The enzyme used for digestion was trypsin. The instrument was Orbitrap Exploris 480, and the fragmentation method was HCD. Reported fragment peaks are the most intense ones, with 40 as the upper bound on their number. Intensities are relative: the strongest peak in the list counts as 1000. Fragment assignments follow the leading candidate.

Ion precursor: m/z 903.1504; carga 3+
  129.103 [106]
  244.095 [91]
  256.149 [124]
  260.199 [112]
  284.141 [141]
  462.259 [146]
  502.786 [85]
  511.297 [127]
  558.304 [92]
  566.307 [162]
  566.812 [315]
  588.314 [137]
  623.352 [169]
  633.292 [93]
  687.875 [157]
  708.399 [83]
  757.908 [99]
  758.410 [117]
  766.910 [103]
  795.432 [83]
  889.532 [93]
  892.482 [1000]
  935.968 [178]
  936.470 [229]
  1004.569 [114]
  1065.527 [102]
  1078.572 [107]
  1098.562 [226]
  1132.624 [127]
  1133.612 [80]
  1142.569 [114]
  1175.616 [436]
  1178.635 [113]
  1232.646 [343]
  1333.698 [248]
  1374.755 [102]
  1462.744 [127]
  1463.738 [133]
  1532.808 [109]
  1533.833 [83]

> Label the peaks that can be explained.
129.10 (y1-H2O), 244.10 (int(DQ)), 260.20 (y2), 284.14 (int(PW)), 462.26 (y4), 502.79 (b9++), 558.30 (b10-NH3++), 566.31 (b5), 566.81 (b10++), 588.31 (y10++), 623.35 (b11++), 633.29 (int(PSFVSD)), 687.88 (b12++), 708.40 (y6), 757.91 (b14-H2O++), 758.41 (b14-NH3++), 766.91 (b14++), 795.43 (y7), 889.53 (b8), 892.48 (y8), 1004.57 (b9), 1065.53 (b19-NH3++), 1078.57 (y9), 1132.62 (b10), 1175.62 (y10), 1232.65 (y11), 1333.70 (y12), 1374.76 (b12), 1462.74 (y13), 1463.74 (y13 13C), 1532.81 (b14)

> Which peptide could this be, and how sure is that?
AKHQTPLLDQLETGPWPSFVSDIK
Certainty: firm
Other contenders: none close

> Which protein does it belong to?
Dissimilatory-type sulfite reductase subunit alpha (dsrA, A0A4P6I528, Solidesulfovibrio carbinolicus), residues 2 to 25.